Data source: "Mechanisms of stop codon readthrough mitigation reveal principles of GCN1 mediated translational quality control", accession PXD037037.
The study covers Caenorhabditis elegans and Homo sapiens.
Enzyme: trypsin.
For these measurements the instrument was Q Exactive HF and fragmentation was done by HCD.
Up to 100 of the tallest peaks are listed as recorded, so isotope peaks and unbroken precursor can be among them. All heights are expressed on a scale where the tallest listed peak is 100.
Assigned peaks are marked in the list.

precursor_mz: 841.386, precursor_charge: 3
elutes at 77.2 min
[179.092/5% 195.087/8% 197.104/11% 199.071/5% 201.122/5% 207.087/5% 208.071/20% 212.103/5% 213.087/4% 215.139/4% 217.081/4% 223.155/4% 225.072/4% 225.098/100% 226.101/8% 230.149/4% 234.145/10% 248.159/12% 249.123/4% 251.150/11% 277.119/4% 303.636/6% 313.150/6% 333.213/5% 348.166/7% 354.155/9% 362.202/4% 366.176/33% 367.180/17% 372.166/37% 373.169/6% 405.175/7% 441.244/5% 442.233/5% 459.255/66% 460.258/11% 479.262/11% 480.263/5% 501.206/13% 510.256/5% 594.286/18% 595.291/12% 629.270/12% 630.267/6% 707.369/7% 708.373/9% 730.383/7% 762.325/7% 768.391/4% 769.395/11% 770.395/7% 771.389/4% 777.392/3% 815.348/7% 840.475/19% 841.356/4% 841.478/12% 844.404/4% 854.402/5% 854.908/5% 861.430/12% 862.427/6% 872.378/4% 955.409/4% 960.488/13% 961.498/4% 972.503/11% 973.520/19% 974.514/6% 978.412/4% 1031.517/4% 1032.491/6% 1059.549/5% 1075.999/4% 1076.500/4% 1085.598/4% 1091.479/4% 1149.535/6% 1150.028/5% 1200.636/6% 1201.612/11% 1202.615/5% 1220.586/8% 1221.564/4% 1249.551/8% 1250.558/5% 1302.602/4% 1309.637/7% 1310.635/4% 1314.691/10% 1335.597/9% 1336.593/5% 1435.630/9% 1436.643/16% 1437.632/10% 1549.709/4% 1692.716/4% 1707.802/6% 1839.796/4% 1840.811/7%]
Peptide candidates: unknown